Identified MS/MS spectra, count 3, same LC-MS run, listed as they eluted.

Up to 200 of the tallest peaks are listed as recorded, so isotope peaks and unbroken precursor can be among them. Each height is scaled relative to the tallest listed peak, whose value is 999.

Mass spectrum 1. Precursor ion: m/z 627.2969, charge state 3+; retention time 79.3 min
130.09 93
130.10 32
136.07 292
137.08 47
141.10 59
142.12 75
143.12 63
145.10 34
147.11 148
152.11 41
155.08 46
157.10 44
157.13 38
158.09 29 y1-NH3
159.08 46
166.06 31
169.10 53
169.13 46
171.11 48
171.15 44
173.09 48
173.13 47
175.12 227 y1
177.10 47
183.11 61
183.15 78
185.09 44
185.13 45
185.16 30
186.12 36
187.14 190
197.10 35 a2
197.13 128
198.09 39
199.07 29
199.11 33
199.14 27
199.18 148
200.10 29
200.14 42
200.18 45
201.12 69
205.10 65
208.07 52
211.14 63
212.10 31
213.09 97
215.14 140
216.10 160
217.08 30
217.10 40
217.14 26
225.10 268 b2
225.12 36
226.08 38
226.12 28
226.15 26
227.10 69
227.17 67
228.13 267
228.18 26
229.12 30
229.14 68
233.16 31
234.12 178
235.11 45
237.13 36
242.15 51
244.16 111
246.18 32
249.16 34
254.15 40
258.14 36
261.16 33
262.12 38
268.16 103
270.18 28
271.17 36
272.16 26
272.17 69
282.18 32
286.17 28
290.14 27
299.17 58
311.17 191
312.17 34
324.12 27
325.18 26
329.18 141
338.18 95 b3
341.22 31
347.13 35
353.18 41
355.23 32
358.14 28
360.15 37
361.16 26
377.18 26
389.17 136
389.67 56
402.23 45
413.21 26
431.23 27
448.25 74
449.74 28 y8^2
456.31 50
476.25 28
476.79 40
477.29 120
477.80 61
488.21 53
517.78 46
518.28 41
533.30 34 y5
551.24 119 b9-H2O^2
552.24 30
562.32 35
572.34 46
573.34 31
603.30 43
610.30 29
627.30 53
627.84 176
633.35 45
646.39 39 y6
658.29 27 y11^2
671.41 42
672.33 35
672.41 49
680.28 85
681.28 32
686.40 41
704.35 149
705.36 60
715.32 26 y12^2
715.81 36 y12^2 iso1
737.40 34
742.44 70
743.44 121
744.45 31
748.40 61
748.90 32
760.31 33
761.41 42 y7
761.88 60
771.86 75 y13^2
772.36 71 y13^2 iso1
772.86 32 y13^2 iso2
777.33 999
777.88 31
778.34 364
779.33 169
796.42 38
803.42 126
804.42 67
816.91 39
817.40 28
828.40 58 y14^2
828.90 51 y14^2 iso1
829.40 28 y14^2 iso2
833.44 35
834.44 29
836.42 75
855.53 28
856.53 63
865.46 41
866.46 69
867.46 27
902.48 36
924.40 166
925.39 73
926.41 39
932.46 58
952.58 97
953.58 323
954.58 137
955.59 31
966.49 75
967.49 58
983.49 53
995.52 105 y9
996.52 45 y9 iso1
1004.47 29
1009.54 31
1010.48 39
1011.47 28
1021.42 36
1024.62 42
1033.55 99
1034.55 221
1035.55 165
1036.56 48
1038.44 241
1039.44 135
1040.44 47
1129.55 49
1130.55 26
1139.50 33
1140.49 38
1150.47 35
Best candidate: SHLLNC[+57.0215]C[+57.0215]PHDILSGTR - 90%
Intensity explained: 10% | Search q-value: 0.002 | Measured neutral mass: 1878.869 Da
Probable co-eluting peptide: LTNFPEMMNR (2+, m/z 626.79): 215.14 = b2; 329.18 = b3; 476.25 = b4; 680.28 = y5; 777.33 = y6; 924.40 = y7; 1038.44 = y8; 1139.50 = y9

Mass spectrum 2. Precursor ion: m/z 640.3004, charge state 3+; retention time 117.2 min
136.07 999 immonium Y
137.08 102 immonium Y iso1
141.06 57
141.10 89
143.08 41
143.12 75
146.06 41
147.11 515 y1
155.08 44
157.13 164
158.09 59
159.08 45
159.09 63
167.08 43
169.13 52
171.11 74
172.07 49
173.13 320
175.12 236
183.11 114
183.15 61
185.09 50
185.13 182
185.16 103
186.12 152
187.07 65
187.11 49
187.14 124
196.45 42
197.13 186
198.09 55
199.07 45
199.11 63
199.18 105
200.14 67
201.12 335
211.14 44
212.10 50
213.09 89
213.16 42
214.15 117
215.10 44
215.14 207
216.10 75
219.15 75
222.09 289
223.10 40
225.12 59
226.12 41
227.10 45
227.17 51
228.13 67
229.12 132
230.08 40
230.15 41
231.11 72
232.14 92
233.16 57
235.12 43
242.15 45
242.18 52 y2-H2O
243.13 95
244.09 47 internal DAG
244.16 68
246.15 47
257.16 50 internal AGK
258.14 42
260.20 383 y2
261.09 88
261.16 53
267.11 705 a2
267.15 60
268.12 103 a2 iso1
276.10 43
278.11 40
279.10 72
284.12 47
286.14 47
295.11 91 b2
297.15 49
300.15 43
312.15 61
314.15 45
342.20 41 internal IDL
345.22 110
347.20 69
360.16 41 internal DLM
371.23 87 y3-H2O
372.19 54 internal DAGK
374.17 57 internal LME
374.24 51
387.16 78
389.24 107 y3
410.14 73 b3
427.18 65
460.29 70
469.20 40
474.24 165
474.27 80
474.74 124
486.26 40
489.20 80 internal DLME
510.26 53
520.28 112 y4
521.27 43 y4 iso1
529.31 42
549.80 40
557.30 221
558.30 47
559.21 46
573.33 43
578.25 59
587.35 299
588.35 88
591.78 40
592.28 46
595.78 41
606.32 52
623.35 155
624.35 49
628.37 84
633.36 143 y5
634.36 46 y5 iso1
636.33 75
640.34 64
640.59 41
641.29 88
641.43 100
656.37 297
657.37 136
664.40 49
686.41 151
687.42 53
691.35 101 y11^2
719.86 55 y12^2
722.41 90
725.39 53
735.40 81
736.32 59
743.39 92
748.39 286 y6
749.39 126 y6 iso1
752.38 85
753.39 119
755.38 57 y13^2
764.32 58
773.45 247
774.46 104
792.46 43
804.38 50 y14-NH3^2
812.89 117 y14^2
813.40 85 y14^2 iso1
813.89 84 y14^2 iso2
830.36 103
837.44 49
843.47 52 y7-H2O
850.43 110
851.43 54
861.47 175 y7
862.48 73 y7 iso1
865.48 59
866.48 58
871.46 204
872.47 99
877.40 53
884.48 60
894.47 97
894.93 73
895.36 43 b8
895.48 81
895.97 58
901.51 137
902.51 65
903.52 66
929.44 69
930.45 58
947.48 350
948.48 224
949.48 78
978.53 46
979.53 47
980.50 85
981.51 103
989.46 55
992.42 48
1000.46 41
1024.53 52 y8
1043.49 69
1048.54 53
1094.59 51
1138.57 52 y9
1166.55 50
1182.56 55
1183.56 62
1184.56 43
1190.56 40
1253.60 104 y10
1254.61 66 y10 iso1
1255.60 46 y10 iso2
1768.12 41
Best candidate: MYDAGKDNYIDLMELK - 99%
Intensity explained: 29% | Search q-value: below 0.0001 | Measured neutral mass: 1917.879 Da
Probable co-eluting peptide: ISMPDVDFNLK (2+, m/z 639.82): 201.12 = b2; 374.24 = y3; 636.33 = y5; 735.40 = y6; 850.43 = y7; 947.48 = y8

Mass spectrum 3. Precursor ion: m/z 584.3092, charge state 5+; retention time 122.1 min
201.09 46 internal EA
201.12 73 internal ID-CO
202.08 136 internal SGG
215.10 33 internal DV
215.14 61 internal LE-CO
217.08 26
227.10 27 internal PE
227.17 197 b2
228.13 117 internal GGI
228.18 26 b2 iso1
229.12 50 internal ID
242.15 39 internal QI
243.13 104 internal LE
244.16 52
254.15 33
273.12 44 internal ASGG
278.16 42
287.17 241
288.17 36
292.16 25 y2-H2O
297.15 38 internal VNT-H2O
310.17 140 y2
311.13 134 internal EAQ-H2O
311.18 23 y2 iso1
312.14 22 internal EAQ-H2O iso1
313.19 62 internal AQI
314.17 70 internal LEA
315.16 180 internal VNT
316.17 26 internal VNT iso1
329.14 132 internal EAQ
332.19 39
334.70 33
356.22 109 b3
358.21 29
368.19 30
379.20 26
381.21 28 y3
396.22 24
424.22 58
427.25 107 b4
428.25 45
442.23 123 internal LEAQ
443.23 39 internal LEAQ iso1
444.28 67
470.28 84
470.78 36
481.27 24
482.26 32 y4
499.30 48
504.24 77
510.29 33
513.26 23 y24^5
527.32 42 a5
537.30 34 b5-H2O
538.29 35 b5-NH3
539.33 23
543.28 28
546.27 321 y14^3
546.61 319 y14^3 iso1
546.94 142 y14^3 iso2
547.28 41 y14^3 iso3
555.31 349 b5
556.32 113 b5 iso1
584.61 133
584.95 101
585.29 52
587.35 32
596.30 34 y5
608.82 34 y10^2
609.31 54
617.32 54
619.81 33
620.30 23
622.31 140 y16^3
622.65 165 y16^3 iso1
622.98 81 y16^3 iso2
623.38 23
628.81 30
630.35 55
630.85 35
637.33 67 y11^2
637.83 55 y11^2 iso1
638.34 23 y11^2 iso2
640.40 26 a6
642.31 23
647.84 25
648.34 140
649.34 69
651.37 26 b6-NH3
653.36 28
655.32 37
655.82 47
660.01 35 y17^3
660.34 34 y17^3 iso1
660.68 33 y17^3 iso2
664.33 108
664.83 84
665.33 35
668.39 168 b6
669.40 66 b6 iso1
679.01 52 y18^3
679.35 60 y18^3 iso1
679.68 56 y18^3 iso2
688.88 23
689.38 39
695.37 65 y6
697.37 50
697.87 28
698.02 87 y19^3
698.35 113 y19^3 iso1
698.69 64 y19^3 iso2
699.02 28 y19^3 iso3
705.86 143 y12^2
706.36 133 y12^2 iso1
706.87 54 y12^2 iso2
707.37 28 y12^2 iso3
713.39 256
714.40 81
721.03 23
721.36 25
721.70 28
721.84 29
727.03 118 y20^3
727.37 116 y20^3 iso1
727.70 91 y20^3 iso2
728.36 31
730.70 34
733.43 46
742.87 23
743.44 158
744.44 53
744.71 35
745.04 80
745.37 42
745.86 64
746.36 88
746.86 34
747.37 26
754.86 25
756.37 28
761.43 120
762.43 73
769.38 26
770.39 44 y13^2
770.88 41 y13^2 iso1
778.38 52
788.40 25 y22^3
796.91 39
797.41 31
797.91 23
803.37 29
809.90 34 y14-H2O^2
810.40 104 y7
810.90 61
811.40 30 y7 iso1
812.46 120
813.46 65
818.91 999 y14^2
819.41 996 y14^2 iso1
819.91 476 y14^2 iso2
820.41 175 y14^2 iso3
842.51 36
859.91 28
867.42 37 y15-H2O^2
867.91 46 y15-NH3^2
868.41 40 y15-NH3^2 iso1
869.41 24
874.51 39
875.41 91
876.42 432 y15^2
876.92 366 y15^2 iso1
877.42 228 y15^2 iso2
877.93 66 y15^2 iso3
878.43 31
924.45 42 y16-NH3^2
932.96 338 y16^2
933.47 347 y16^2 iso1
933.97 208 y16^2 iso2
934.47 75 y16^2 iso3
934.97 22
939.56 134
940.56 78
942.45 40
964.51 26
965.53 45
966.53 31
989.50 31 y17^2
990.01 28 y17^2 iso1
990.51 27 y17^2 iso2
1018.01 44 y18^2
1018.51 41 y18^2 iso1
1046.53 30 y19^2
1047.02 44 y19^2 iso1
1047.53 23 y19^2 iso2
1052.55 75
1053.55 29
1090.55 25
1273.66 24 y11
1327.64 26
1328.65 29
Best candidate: LLEAQIASGGIIDPEHGHRIDVNTAYK - 99%
Intensity explained: 69% | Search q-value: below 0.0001 | Measured neutral mass: 2916.510 Da

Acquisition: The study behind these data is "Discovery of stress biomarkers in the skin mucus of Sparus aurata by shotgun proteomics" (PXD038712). Sample from Sparus aurata. The sample: material: skin mucus; treatment: hypoxia. The enzyme used for digestion was trypsin. MS/MS acquired on Q Exactive.